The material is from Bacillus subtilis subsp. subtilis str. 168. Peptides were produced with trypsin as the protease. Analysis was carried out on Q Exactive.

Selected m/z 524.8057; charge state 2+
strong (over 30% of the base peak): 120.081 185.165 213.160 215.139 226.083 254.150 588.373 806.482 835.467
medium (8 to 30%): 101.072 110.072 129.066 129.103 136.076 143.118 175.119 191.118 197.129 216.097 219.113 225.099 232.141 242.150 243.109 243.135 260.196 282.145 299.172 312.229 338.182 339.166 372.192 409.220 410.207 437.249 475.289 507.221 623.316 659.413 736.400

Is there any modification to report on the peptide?
The answer is no.

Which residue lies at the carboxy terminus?
That is lysine (K).

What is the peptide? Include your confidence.
EIFALSQLK
Posterior probability: 99%

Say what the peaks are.
101.072 is imm. Q | 120.081 is imm. F | 129.103 is y1-H2O | 215.139 is a2 | 243.135 is b2 | 260.196 is y2 | 372.192 is b3-H2O | 475.289 is y4 | 588.373 is y5 | 659.413 is y6 | 806.482 is y7

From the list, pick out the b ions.
b2.